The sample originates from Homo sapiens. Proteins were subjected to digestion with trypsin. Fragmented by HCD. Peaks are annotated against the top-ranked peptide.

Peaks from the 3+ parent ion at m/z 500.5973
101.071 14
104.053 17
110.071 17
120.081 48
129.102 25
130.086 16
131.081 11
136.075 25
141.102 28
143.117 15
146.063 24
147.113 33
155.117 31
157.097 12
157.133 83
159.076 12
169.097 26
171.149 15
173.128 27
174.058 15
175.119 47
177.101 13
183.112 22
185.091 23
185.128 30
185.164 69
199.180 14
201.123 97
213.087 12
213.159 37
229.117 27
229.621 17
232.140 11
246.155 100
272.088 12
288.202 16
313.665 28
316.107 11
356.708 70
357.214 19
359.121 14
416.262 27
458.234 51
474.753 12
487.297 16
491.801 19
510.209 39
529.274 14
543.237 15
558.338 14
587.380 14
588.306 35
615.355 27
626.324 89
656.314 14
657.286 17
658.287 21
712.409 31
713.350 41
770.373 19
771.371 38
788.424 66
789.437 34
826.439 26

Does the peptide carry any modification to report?
No modification to report.

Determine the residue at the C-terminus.
Arginine, i.e. R.

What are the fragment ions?
175.119 = y1+, 246.155 = y2+, 458.234 = y4+, 229.621 = y4++, 529.274 = y5+, 626.324 = y6+, 313.665 = y6++, 713.350 = y7+, 826.439 = y8+, 185.128 = b2+, 543.237 = b6-H2O+, 157.133 = a2+

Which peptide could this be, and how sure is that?
ALSSDSILSPAPDAR
ID confidence: fairly high

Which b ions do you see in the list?
b2.

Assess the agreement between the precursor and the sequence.
Error +4.9 ppm vs. calculated m/z 500.5949.